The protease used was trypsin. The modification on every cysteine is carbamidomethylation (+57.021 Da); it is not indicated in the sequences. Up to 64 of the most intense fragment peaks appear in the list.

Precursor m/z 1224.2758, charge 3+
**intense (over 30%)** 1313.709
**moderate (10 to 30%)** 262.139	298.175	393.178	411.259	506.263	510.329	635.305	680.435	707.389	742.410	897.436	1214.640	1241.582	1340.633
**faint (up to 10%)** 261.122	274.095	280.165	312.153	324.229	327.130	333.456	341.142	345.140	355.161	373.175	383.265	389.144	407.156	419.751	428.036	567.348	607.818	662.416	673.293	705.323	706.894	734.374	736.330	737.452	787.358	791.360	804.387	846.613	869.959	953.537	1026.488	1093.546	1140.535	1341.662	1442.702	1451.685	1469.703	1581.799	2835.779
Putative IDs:
1) SPLLVGLGDTFNVVASDAMAMLQVTNEYVELMDK [99%]
Calculated mass: 3669.7980 Da
Error: +2.1 ppm
Matched intensity: 75%
Backbone bonds with an ion: 20 of 33
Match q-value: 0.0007
Neutral mass: 3669.806 Da
What each peak is:
ion	m/z
y2	262.139
b3-18	280.165
b3	298.175
int. PLL	324.229
int. TNE-18	327.130
int. TNE	345.140
a4	383.265
int. NEY-18	389.144
y3	393.178
int. NEY	407.156
b4	411.259
y4	506.263
b5	510.329
b6	567.348
y5	635.305
b7-18	662.416
b7	680.435
y6	734.374
b8	737.452
y7	897.436
b10	953.537
y8	1026.488
y9	1140.535
b12	1214.640
y10	1241.582
b13	1313.709
y11	1340.633
y12-17	1451.685
y13	1581.799